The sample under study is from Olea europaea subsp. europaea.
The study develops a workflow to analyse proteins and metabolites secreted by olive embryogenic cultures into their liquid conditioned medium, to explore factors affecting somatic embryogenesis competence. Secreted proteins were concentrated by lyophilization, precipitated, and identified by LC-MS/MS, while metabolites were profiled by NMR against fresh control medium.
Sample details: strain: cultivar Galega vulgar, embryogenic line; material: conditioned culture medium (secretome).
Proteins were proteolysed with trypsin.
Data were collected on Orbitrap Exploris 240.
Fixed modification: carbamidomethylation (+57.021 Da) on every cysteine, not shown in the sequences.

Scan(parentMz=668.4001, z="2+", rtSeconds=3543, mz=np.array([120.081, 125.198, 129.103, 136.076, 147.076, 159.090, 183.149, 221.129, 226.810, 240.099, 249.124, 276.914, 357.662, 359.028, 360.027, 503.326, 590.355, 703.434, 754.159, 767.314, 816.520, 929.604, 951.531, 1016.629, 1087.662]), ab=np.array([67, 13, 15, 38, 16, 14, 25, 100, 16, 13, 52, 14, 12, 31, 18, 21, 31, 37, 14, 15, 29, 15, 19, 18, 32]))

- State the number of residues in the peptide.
  Residues: 13.

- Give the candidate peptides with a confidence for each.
  * TFASLLLSSGVLK, 99%

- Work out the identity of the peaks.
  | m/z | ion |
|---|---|
| 120.08 | imm(F) |
| 129.10 | y1-H2O |
| 221.13 | a2 |
| 249.12 | b2 |
| 503.33 | y5 |
| 590.36 | y6 |
| 703.43 | y7 |
| 816.52 | y8 |
| 929.60 | y9 |
| 1016.63 | y10 |
| 1087.66 | y11 |

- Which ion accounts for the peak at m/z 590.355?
  Ion: y6. m/z: 590.355. Corresponds to the last 6 residues (SSGVLK), charge 1+.

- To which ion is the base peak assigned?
  You are looking at a2 at m/z 221.129, which corresponds to the first 2 residues (TF), charge 1+, minus CO.

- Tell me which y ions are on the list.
  y5, y6, y7, y8, y9, y10 and y11.